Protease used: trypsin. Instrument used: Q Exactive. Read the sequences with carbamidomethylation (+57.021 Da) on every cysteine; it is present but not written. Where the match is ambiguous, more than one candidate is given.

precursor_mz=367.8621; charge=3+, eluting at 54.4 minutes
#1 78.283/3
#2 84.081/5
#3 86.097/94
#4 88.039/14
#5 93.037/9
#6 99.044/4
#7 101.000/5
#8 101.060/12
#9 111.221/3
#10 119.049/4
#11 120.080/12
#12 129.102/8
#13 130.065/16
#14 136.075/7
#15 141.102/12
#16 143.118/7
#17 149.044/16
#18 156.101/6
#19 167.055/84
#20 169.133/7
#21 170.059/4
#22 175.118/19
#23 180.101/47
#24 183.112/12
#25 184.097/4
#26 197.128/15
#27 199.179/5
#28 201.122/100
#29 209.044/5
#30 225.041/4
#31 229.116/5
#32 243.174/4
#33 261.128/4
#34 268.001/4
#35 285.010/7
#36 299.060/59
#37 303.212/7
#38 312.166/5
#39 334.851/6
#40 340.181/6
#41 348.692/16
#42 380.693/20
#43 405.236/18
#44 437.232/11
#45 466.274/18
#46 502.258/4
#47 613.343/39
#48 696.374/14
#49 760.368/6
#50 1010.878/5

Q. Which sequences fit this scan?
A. DLLM(ox)FYKR [firm]

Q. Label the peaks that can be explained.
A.
a2+ 201.122
Imm-L/I 86.097
y4+ 613.343
y5++ 380.693
y1+ 175.118
y3+ 466.274
y6-CH4SO++ 405.236
y5-CH4SO++ 348.692
a1+ 88.039
y5-CH4SO+ 696.374
Imm-F 120.080
y6++ 437.232
Imm-Y 136.075
y2+ 303.212
y5+ 760.368
Imm-K-NH3 84.081
b2+ 229.116